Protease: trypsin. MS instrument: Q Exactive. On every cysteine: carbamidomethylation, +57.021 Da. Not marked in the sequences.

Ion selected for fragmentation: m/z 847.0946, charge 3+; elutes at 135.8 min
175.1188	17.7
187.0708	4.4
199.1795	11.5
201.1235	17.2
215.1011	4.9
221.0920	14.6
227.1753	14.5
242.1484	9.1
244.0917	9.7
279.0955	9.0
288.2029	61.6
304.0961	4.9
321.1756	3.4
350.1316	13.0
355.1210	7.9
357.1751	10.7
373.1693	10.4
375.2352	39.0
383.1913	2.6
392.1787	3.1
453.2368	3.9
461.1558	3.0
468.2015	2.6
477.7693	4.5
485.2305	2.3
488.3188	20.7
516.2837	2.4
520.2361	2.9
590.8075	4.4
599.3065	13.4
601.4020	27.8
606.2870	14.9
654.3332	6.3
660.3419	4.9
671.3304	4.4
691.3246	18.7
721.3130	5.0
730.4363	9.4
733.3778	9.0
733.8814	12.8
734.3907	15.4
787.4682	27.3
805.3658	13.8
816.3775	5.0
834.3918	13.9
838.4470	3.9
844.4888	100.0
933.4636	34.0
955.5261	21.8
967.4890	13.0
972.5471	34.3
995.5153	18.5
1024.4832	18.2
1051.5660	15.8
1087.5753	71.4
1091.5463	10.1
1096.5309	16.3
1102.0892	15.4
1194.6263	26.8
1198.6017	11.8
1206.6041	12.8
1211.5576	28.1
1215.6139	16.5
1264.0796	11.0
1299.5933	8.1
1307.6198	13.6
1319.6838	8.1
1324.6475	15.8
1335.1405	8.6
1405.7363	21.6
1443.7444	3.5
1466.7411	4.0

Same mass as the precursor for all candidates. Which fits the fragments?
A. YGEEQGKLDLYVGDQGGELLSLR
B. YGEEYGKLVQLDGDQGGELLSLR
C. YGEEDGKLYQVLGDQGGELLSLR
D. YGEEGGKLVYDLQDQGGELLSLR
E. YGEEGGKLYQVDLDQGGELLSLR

Answer: D

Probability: 99%
Peak labels: 175.1188 is y(1), 187.0708 is int GE, 199.1795 is int LL-CO, 201.1235 is int LS, 221.0920 is b(2), 227.1753 is int LL, 242.1484 is int LQ, 244.0917 is int QD, 279.0955 is int YD, 288.2029 is y(2), 350.1316 is b(3), 357.1751 is int DLQ, 375.2352 is y(3), 392.1787 is int YDL, 477.7693 is y(9)-H2O++, 488.3188 is y(4), 520.2361 is int YDLQ, 601.4020 is y(5), 606.2870 is b(11)++, 721.3130 is b(7), 787.4682 is y(7), 834.3918 is b(8), 844.4888 is y(8), 933.4636 is b(9), 955.5261 is y(9)-NH3, 972.5471 is y(9), 1087.5753 is y(10), 1096.5309 is b(10), 1198.6017 is y(11)-NH3, 1211.5576 is b(11), 1307.6198 is b(12)-NH3, 1324.6475 is b(12), 1443.7444 is y(13)